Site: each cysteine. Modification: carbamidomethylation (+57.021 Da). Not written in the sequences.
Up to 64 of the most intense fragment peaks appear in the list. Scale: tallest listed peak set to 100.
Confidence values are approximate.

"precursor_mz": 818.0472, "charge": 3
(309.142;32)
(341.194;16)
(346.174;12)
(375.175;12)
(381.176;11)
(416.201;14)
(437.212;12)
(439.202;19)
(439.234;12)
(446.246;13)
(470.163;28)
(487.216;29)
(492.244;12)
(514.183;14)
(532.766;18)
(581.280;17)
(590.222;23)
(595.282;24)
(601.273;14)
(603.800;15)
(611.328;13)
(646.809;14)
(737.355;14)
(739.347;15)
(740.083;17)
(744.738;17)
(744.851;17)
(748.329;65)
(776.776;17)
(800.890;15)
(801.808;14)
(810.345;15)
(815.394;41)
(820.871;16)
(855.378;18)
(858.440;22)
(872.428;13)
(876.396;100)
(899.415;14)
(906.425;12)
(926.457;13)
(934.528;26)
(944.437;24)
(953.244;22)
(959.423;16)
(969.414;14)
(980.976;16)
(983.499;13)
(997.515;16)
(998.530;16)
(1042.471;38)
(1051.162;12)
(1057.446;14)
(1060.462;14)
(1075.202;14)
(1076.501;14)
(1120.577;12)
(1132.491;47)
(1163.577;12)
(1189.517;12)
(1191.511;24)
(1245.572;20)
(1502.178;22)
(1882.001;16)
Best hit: CPETLFQPSFIGMESAGIHETT
How sure: fairly high, 90%
Chemical formula: C107H162N26O36S2
Theoretical neutral mass: 2451.1086 Da
Mass error: +4.5 ppm
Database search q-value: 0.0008
Measured neutral mass: 2451.120 Da
Order not shown by the fragments: C1-L5, P8-S9, G12-M13, S15-I18, H19-T22
Annotation: 470.163 [b4-18], 487.216 [y4], 601.273 [b5], 748.329 [b6], 815.394 [y8], 876.396 [b7], 944.437 [y9], 1042.471 [b9-18], 1057.446 [y10-18], 1060.462 [b9], 1132.491 [y11], 1189.517 [b10-18], 1245.572 [y12]

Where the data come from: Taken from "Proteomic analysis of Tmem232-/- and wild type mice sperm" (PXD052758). Species: Mus musculus. Sample conditions: material: sperm from caudal epididymis; time: 8 weeks old; multiplexed genotypes: Tmem232 knockout and wild type. Digestion: trypsin. The instrument was timsTOF Pro. The peak lists were processed by MaxQuant, which moves fragments of known charge to their 1+ m/z.